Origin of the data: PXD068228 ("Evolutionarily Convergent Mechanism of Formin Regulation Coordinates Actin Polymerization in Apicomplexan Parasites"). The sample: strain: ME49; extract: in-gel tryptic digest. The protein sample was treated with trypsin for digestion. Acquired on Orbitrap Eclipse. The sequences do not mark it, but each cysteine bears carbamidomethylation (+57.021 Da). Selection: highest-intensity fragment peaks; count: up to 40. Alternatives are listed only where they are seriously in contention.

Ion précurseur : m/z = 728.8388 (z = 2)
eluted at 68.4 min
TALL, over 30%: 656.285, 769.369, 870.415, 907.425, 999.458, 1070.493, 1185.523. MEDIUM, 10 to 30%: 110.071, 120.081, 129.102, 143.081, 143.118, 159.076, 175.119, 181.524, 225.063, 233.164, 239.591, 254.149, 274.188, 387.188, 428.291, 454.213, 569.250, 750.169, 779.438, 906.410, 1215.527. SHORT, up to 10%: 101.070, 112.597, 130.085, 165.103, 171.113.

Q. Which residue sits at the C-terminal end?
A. Arginine, written R.

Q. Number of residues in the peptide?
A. 13 residues in total.

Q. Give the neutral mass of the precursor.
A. It is 1455.663 Da, since (m/z − 1.00728) × 2 gives that value.

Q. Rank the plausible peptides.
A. {"ASLDAETLSSFCR": 0.99}

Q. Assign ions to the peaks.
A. y1 +R 175.12, y4 +SFC 569.25, y5 +S 656.29, y6 +L 769.37, y7 +T 870.42, y8 +E 999.46, y9 +A 1070.49, y10 +D 1185.52, b2 +AS 159.08, b4 +LD 387.19, b3-H2O 254.15, imm(F) 120.08

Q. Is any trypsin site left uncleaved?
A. No site was missed.

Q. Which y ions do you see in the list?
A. y1, y4, y5, y6, y7, y8, y9 and y10.

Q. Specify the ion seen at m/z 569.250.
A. The peak at m/z 569.250 is assigned to y4, which represents the last 4 residues (SFCR), charge 1+.

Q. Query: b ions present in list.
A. b2 and b4.